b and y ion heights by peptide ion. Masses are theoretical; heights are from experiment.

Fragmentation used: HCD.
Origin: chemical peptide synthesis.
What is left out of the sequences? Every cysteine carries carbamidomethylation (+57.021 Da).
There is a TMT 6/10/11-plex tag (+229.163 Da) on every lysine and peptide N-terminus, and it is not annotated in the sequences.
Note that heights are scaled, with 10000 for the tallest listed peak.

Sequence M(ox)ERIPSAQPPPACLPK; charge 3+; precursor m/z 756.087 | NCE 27
[
[376.276, 200] y_1,
[457.770, 400] y_6^2,
[473.328, 2400] y_2,
[506.297, 2300] y_7^2,
[515.781, 200] b_7^2,
[554.823, 10000] y_8^2,
[579.811, 3000] b_8^2,
[586.413, 400] y_3,
[628.337, 2700] b_9^2,
[676.863, 800] b_10^2,
[725.390, 100] b_11^2,
[746.443, 700] y_4,
[760.908, 400] b_12^2,
[817.480, 300] y_5,
[840.924, 600] b_13^2,
[881.006, 100] y_14^2,
[897.466, 800] b_14^2,
[914.533, 1700] y_6,
[945.527, 100] y_15^2,
[1011.586, 1899] y_7,
[1030.555, 200] b_7,
[1108.639, 1000] y_8,
[1158.614, 3401] b_8
]

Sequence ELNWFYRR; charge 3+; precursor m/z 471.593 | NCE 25
[
[175.119, 5898] y_1,
[247.645, 1000] y_3^2,
[321.180, 1400] y_4^2,
[331.220, 400] y_2,
[414.219, 1200] y_5^2,
[494.283, 3101] y_3,
[527.783, 2100] y_7^2,
[586.340, 10000] b_3,
[619.830, 7100] b_7^2,
[641.352, 2300] y_4,
[772.419, 5400] b_4,
[919.488, 600] b_5
]

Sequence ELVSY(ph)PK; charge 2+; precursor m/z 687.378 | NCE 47
[
[359.213, 10000] b_1,
[376.276, 1700] y_1,
[472.297, 5898] b_2,
[473.328, 7002] y_2,
[571.365, 3201] b_3,
[658.397, 2600] b_4,
[716.358, 300] y_3,
[803.390, 600] y_4,
[901.427, 100] b_5,
[902.459, 200] y_5
]

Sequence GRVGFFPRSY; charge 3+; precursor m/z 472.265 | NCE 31
[
[182.081, 3899] y_1,
[222.150, 2500] b_2^2,
[261.637, 500] y_4^2,
[269.113, 1899] y_2,
[300.195, 400] b_4^2,
[335.171, 400] y_5^2,
[373.729, 1300] b_5^2,
[447.263, 6802] b_6^2,
[495.790, 1000] b_7^2,
[522.267, 10000] y_4,
[669.336, 5298] y_5,
[816.404, 1801] y_6,
[873.425, 3101] y_7,
[893.519, 400] b_6,
[972.494, 1700] y_8
]

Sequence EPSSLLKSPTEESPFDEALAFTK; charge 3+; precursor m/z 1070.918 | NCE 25
[
[359.213, 6099] b_1,
[376.276, 2600] y_1,
[477.323, 2800] y_2,
[607.381, 3301] b_7^2,
[624.392, 4199] y_3,
[650.897, 3201] b_8^2,
[684.374, 1000] y_10^2,
[695.429, 3301] y_4,
[749.948, 1000] b_10^2,
[808.513, 2000] y_5,
[814.469, 3701] b_11^2,
[856.498, 1000] b_6,
[878.990, 6602] b_12^2,
[922.506, 7300] b_13^2,
[1008.593, 5298] y_7,
[1102.080, 10000] b_16^2,
[1166.602, 3301] b_17^2,
[1178.128, 1200] y_17^2,
[1202.120, 3301] b_18^2,
[1234.670, 1300] y_18^2,
[1258.662, 5298] b_19^2,
[1294.181, 3799] b_20^2,
[1367.741, 5000] y_10,
[1426.770, 4700] y_22^2,
[1454.773, 1600] y_11
]

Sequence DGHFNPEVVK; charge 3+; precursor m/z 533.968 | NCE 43
[
[270.142, 4800] b_3^2,
[343.677, 1300] b_4^2,
[345.197, 2000] b_1,
[376.276, 7500] y_1,
[400.698, 4399] b_5^2,
[400.758, 300] y_5^2,
[402.219, 5400] b_2,
[449.224, 800] b_6^2,
[475.344, 6699] y_2,
[513.746, 200] b_7^2,
[539.278, 10000] b_3,
[574.413, 4700] y_3,
[686.346, 900] b_4,
[703.455, 1400] y_4,
[800.389, 900] b_5,
[800.508, 1400] y_5
]

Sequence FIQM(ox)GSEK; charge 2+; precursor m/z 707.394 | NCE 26
[
[376.276, 5000] y_1,
[377.239, 10000] b_1,
[490.323, 10000] b_2,
[618.381, 5000] b_3,
[649.372, 5000] y_4,
[924.466, 5000] y_6,
[1037.550, 5000] y_7
]